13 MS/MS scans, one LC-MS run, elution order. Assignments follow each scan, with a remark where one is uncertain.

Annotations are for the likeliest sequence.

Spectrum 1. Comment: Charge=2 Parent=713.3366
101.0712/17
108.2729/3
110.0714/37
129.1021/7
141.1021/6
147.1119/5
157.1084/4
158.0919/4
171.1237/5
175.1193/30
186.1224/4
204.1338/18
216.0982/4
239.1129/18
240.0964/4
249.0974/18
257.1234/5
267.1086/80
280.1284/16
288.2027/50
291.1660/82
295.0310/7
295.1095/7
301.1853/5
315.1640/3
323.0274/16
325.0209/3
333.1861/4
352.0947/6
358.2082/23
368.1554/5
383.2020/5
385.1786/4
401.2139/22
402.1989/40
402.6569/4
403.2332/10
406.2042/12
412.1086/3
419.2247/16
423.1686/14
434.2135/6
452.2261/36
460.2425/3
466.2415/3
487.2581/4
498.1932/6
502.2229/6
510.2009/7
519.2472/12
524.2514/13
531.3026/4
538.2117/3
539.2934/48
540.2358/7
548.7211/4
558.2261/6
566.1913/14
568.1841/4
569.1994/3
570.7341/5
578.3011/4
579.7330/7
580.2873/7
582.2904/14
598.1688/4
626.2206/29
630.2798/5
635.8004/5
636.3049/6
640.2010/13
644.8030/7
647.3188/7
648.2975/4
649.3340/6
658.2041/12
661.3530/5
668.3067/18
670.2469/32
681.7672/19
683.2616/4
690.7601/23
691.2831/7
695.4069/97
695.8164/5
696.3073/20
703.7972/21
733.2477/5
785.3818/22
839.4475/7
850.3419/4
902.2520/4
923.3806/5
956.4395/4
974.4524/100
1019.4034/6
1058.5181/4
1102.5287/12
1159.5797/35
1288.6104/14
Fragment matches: 175.12 [y1], 333.19 [y3], 519.25 [y5], 648.30 [y6], 974.45 [y9], 1159.58 [y10], 580.29 [y10++], 1288.61 [y11], 644.80 [y11++], 267.11 [b2], 452.23 [b3], 157.11 [y1-H2O], 158.09 [y1-NH3], 502.22 [y5-NH3], 630.28 [y6-H2O], 956.44 [y9-H2O], 635.80 [y11-H2O++], 636.30 [y11-NH3++], 249.10 [b2-H2O], 434.21 [b3-H2O], 239.11 [a2], 101.07 [imm(Q)], 110.07 [imm(H)]
Suggested sequence: HEK(cam)PTQEGETGR
Estimated confidence: 75%

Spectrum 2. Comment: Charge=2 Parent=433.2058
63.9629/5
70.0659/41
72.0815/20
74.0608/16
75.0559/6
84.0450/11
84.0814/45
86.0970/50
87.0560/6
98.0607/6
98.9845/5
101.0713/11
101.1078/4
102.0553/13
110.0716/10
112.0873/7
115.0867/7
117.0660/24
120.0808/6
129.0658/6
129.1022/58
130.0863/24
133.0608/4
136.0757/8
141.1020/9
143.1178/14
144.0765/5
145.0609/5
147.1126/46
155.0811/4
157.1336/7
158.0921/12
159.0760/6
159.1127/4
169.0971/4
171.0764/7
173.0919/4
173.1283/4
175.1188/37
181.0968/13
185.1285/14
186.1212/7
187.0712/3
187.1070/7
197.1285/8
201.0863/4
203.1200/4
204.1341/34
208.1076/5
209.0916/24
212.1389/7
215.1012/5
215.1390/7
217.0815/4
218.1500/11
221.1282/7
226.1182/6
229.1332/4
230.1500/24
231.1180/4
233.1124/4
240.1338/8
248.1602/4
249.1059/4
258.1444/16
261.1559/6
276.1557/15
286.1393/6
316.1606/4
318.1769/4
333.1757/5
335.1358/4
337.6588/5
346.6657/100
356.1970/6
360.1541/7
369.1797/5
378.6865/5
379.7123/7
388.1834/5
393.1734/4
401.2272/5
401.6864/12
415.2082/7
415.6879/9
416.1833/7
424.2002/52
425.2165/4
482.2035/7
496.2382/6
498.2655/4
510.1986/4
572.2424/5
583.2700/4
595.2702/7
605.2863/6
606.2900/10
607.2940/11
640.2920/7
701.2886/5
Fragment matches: none
Suggested sequence: no reliable match

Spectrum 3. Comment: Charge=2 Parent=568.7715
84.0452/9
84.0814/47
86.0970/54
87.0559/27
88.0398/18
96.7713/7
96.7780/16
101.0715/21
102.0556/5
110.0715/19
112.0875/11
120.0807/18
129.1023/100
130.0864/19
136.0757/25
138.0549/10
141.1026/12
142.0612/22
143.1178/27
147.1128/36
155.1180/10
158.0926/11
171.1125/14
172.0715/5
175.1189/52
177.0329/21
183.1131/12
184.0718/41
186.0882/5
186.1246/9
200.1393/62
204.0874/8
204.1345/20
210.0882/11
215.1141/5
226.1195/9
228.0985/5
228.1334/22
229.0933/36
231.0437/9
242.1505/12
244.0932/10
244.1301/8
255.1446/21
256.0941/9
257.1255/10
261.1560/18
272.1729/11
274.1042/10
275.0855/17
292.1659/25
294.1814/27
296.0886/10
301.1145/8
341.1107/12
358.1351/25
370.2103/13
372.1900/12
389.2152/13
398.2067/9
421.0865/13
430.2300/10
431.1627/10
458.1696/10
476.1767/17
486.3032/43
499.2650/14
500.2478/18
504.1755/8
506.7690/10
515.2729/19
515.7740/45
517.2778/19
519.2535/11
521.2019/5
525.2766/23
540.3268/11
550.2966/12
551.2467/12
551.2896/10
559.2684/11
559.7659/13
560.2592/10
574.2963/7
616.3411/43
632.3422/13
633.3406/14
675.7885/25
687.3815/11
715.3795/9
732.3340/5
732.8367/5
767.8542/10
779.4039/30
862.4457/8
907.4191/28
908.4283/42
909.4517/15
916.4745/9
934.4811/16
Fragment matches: 147.11 [y1], 261.16 [y2], 389.22 [y3], 517.28 [y4], 616.34 [y5], 779.40 [y6], 229.09 [b2], 358.14 [b3], 521.20 [b4], 129.10 [y1-H2O], 130.09 [y1-NH3], 244.13 [y2-NH3], 372.19 [y3-NH3], 499.27 [y4-H2O], 500.25 [y4-NH3], 341.11 [b3-NH3], 504.18 [b4-NH3], 87.06 [a1], 559.77 [precursor-H2O++], 560.26 [precursor-NH3++], 519.25 [int YVQQ], 84.05 [imm(E-H2O)], 84.08 [imm(K-NH3)], 101.07 [imm(Q)], 102.06 [imm(E)], 136.08 [imm(Y)]
Suggested sequence: (cam)-GNEYVQQNK
Estimated confidence: 70%

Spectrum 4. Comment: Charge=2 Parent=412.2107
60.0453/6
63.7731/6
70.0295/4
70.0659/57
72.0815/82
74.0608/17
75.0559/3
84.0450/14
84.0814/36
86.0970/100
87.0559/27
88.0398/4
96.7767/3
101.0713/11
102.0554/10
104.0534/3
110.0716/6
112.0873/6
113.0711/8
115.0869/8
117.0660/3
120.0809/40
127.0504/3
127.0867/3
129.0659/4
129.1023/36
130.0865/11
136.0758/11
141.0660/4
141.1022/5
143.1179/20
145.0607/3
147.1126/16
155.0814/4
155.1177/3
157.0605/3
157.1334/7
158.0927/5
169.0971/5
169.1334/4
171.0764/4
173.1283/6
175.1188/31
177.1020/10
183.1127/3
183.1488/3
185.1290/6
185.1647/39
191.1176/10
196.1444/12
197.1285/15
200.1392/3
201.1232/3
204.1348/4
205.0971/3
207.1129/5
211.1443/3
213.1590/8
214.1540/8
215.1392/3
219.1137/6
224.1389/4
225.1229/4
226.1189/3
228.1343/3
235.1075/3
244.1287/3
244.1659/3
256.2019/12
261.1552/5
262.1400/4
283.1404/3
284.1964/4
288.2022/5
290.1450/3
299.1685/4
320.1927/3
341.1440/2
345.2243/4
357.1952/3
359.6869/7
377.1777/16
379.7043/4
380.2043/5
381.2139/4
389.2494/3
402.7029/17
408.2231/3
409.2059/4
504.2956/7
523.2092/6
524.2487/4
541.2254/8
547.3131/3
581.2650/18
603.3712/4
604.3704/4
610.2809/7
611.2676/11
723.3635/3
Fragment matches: 175.12 [y1], 290.15 [y2], 377.18 [y3], 524.25 [y4], 581.27 [y5], 299.17 [b3], 158.09 [y1-NH3], 224.14 [b2-H2O], 225.12 [b2-NH3], 101.07 [a1], 214.15 [a2], 402.70 [precursor-H2O++], 60.05 [imm(S)], 84.05 [imm(Q-NH3)], 86.10 [imm(L/I)], 88.04 [imm(D)], 112.09 [imm(R-NH3)], 120.08 [imm(F)]
Suggested sequence: QLGFSDR isolated at M+1
Estimated confidence: 65%

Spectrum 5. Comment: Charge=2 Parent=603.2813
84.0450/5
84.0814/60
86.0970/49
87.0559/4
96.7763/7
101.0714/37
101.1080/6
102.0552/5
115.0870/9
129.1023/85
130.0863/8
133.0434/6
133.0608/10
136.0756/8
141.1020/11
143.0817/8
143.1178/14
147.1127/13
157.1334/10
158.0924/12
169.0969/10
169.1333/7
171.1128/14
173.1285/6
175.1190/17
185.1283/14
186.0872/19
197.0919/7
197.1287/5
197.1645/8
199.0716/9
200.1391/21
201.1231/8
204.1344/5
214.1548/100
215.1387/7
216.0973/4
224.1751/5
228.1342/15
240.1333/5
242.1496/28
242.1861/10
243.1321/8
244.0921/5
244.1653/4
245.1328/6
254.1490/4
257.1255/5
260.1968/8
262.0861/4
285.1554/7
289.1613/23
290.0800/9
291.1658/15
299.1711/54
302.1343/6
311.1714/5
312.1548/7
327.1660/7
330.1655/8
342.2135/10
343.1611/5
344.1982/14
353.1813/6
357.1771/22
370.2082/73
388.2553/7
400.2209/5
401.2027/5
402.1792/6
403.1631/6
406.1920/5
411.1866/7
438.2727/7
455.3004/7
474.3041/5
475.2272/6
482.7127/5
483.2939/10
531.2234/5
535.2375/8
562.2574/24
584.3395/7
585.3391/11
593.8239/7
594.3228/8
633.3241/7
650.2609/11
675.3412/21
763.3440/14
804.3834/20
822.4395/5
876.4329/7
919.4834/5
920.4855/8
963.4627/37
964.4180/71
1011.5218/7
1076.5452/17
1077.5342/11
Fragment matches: 175.12 [y1], 289.16 [y2], 475.23 [y4], 562.26 [y5], 675.34 [y6], 804.38 [y7], 964.42 [y8], 482.71 [y8++], 242.15 [b2], 402.18 [b3], 531.22 [b4], 158.09 [y1-NH3], 101.07 [a1], 214.15 [a2], 312.15 [int ELS-H2O], 330.17 [int ELS], 401.20 [int ELSA], 403.16 [int LC(cam)E], 84.05 [imm(E-H2O)], 86.10 [imm(L/I)], 87.06 [imm(N)], 102.06 [imm(E)], 133.04 [imm(C(cam))]
Suggested sequence: (cam)-ALC(cam)ELSADNR
Estimated confidence: 65%

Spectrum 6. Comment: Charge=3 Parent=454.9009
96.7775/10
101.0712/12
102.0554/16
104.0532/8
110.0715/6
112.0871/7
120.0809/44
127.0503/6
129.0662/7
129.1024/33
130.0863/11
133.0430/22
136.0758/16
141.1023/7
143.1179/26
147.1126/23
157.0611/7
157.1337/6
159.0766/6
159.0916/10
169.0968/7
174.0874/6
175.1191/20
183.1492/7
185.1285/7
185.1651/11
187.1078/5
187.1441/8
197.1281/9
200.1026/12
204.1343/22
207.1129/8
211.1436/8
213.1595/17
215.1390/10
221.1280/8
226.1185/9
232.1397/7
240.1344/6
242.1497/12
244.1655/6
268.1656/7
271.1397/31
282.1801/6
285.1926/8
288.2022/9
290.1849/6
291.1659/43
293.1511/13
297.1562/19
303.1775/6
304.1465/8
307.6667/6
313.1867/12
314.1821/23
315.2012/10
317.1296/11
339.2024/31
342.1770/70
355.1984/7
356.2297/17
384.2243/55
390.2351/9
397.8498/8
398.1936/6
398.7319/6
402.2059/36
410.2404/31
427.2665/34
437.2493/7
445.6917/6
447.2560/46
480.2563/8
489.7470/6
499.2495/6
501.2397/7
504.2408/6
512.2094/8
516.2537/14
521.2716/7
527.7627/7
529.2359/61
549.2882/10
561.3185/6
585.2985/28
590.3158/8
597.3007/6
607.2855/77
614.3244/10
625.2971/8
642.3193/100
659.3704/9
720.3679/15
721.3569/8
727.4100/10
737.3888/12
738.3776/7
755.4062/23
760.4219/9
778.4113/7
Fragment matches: 147.11 [y1], 204.13 [y2], 291.17 [y3], 390.24 [y4], 447.26 [y5], 607.29 [y6], 304.15 [y6++], 720.37 [y7], 529.24 [b4], 642.32 [b5], 755.41 [b6], 129.10 [y1-H2O], 130.09 [y1-NH3], 187.11 [y2-NH3], 512.21 [b4-NH3], 625.30 [b5-NH3], 737.39 [b6-H2O], 738.38 [b6-NH3], 101.07 [a1], 501.24 [a4], 614.32 [a5], 727.41 [a6], 317.13 [int C(cam)GV], 102.06 [imm(E)], 112.09 [imm(R-NH3)], 133.04 [imm(C(cam))]
Suggested sequence: QRDELLC(cam)GVSGK isolated at M+1
Estimated confidence: 99%

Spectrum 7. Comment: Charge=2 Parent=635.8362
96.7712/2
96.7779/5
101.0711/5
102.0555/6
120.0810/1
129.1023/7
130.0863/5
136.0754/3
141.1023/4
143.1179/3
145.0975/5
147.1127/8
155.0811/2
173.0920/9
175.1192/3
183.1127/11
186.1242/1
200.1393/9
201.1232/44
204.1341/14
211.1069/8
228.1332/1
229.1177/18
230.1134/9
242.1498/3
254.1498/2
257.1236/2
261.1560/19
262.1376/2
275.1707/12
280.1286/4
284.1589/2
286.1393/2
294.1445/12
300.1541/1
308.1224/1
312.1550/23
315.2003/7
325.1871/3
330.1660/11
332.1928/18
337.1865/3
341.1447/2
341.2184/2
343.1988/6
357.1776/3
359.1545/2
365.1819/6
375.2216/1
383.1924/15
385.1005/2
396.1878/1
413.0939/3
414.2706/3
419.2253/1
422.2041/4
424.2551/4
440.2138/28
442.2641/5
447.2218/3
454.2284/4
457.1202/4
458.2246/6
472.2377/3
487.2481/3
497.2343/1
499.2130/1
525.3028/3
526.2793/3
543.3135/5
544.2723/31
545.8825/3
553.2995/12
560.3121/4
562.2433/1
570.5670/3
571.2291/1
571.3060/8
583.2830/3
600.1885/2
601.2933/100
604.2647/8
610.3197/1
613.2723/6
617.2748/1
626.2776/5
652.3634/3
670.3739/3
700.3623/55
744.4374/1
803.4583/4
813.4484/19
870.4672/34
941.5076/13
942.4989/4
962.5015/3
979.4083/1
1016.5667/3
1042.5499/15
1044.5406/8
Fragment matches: 147.11 [y1], 204.13 [y2], 275.17 [y3], 447.22 [y4], 544.27 [y5], 601.29 [y6], 700.36 [y7], 813.45 [y8], 870.47 [y9], 941.51 [y10], 1042.55 [y11], 229.12 [b2], 330.17 [b3], 458.22 [b5], 571.31 [b6], 670.37 [b7], 129.10 [y1-H2O], 130.09 [y1-NH3], 186.12 [y2-H2O], 583.28 [y6-H2O], 211.11 [b2-H2O], 312.16 [b3-H2O], 383.19 [b4-H2O], 440.21 [b5-H2O], 553.30 [b6-H2O], 652.36 [b7-H2O], 102.06 [a1], 201.12 [a2], 543.31 [a6], 145.10 [int TA-CO], 155.08 [int GP], 173.09 [int TA], 230.11 [int TAG], 242.15 [int AGL], 254.15 [int VGP], 341.14 [int PD(cam)A], 341.22 [int AGLV], 343.20 [int TAGL]
Suggested sequence: EVTAGLVGPD(cam)AGK
Estimated confidence: 70%

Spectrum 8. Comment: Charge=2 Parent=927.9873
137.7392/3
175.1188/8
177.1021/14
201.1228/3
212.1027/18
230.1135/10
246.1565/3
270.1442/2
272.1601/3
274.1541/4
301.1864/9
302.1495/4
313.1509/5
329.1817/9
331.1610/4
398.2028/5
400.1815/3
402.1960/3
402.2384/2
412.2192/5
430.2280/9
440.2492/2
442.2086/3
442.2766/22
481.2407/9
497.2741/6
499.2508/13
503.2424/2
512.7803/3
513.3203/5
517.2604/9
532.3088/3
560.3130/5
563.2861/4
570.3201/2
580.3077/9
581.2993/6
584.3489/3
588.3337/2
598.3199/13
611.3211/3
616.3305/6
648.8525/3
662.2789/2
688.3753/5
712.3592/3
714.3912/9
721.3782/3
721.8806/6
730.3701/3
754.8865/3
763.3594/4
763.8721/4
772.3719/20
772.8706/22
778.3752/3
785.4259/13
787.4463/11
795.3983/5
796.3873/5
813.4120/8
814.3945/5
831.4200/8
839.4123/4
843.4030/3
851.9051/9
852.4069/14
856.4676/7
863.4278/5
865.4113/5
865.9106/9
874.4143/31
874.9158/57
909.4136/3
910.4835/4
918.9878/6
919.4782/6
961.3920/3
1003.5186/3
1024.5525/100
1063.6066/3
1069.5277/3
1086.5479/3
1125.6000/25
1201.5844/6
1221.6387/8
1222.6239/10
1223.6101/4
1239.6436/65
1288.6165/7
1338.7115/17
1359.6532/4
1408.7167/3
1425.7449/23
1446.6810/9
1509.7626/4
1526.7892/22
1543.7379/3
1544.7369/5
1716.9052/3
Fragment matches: none
Suggested sequence: none found

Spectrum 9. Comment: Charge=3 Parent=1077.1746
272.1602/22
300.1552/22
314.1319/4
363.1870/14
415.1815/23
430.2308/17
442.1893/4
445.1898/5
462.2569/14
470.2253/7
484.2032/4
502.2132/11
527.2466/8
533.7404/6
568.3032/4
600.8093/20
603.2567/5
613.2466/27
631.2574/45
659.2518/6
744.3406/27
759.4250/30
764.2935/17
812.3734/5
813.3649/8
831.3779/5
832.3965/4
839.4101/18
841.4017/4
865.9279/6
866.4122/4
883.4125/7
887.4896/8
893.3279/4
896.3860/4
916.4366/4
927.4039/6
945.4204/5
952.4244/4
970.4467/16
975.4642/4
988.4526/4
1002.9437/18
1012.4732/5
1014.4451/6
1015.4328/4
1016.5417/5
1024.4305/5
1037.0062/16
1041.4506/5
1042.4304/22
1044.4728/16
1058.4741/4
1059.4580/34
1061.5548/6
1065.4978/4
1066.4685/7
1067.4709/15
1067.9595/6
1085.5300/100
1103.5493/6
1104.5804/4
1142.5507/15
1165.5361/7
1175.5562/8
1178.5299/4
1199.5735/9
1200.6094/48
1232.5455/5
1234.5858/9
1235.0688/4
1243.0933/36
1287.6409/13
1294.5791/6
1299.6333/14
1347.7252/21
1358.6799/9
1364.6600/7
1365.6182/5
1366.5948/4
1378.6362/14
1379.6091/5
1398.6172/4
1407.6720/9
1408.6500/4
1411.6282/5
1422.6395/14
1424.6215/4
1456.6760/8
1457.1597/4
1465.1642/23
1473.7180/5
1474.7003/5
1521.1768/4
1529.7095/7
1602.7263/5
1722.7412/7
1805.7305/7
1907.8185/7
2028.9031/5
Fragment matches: none
Suggested sequence: no confident match

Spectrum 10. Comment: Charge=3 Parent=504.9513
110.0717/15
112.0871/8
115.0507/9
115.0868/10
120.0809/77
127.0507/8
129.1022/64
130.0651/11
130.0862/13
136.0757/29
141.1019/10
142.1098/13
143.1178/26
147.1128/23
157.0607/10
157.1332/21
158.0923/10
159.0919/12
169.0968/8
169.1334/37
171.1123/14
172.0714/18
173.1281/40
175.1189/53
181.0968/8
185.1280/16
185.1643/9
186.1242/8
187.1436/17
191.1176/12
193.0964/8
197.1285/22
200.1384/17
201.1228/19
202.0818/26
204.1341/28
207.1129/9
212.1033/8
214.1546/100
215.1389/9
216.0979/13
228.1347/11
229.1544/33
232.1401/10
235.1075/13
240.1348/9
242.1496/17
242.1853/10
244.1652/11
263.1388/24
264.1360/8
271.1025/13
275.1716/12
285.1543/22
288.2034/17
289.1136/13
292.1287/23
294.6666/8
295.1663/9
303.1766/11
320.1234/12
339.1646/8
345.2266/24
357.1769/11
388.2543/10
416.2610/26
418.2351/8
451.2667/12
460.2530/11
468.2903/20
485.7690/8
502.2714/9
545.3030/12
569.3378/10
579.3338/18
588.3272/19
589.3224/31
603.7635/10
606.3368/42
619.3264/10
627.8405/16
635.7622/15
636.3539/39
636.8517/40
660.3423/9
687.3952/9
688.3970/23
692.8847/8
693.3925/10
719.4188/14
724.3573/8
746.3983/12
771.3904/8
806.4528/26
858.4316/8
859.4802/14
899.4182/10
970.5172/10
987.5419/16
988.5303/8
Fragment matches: none
Suggested sequence: unidentified

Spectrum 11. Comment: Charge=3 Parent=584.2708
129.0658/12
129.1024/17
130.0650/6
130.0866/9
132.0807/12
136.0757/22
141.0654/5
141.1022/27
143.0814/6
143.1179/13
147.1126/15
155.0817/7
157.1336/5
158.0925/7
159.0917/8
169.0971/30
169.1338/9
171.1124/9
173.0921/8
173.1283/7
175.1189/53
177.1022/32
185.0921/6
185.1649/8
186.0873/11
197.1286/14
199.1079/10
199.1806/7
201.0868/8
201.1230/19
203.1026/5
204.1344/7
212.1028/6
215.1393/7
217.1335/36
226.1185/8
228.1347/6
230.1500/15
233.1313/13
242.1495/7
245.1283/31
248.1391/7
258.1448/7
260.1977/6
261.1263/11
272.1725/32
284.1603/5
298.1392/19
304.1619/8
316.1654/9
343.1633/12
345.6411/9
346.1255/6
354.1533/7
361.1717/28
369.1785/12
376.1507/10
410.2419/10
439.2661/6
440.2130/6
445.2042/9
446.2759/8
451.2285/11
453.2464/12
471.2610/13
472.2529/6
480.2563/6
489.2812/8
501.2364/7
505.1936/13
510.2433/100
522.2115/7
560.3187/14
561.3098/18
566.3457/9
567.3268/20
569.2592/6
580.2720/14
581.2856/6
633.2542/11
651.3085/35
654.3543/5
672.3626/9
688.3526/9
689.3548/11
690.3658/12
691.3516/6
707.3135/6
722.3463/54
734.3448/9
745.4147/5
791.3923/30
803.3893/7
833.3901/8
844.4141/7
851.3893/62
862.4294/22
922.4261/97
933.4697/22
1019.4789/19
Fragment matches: 147.11 [y1], 260.20 [y2], 446.28 [y3], 791.39 [y6], 862.43 [y7], 933.47 [y8], 261.13 [b2], 376.15 [b3], 505.19 [b4], 633.25 [b5], 129.10 [y1-H2O], 130.09 [y1-NH3], 844.41 [y7-H2O], 197.13 [b2-CH4SO], 569.26 [b5-CH4SO], 233.13 [a2], 159.09 [imm(W)]
Suggested sequence: M(ox)LDEQGQAATEDWIK
Estimated confidence: 90%

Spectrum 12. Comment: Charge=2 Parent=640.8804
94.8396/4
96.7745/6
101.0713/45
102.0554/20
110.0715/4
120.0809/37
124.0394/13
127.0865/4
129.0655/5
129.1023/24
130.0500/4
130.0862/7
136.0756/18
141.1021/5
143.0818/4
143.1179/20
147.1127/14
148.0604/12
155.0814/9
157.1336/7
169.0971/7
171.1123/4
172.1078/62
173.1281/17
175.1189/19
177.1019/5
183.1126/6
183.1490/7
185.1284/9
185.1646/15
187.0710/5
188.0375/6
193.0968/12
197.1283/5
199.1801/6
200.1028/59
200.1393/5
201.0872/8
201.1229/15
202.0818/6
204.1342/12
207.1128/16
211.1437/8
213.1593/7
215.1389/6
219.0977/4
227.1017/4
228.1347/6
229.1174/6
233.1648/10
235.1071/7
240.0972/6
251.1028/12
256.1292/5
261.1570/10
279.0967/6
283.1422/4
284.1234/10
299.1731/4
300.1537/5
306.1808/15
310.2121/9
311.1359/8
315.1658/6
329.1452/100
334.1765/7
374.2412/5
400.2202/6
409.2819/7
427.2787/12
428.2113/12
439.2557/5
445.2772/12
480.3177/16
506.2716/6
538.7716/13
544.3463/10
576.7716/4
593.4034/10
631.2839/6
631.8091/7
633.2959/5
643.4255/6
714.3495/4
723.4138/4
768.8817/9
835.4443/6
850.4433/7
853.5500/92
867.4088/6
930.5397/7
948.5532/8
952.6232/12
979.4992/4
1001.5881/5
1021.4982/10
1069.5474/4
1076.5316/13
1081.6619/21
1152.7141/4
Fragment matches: 147.11 [y1], 261.16 [y2], 374.24 [y3], 445.28 [y4], 544.35 [y5], 853.55 [y8], 427.28 [y8++], 952.62 [y9], 1081.66 [y10], 129.07 [b1], 200.10 [b2], 329.15 [b3], 428.21 [b4], 129.10 [y1-H2O], 130.09 [y1-NH3], 311.14 [b3-H2O], 101.07 [a1], 172.11 [a2], 400.22 [a4], 143.12 [int VA-CO], 157.13 [int AI-CO], 171.11 [int VA], 183.15 [int PI-CO], 185.13 [int AI], 185.16 [int IV-CO], 197.13 [int VP], 200.14 [int IN-CO], 201.09 [int AE], 201.12 [int EV-CO], 211.14 [int PI], 213.16 [int IV], 228.13 [int IN], 229.12 [int EV], 299.17 [int AIN], 300.15 [int AEV], 310.21 [int VPI], 409.28 [int VPIV], 439.26 [int EVPI], 480.32 [int PIVVA], 593.40 [int PIVVAI], 102.06 [imm(E)]
Suggested sequence: (cam)-AAEVPIVVAINK
Estimated confidence: 80%

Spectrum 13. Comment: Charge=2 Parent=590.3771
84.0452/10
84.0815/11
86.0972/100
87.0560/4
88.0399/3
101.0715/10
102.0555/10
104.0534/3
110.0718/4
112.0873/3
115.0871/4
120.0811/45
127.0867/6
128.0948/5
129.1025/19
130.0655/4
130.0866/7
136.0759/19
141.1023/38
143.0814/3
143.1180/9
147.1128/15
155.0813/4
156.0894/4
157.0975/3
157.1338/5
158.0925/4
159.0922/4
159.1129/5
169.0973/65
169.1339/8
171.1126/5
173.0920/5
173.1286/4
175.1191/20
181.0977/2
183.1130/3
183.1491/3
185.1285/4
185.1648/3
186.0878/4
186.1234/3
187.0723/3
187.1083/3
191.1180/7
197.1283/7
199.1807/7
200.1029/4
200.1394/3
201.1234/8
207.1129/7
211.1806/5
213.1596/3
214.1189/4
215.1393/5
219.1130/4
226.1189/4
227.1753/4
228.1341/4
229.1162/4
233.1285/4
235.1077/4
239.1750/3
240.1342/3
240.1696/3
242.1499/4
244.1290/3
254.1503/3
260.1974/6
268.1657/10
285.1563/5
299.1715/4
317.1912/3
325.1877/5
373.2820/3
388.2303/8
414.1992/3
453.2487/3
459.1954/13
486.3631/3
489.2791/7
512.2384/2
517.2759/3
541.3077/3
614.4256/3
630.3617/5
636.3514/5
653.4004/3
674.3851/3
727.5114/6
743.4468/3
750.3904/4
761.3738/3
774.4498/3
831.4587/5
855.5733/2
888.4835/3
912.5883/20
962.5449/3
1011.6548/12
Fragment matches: 147.11 [y1], 260.20 [y2], 373.28 [y3], 486.36 [y4], 614.43 [y5], 727.51 [y6], 855.57 [y7], 912.59 [y8], 1011.65 [y9], 169.10 [b2], 268.17 [b3], 325.19 [b4], 453.25 [b5], 129.10 [y1-H2O], 130.09 [y1-NH3], 141.10 [a2], 240.17 [a3], 228.13 [int AVG], 285.16 [int VGQ], 299.17 [int GQL], 84.05 [imm(Q-NH3)], 84.08 [imm(K-NH3)], 86.10 [imm(L/I)], 101.07 [imm(Q)]
Suggested sequence: (+26)-AAVGQLQLLIK
Estimated confidence: 85%

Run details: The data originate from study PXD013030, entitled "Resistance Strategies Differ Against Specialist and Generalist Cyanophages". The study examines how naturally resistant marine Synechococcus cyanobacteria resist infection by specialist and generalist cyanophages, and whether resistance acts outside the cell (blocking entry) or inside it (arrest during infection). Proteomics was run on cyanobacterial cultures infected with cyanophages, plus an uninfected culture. Sample details: organism: Synechococcus; treatment: cyanophage infection. The protein sample was treated with trypsin for digestion. MS2 spectra: HCD, acquired on Q Exactive.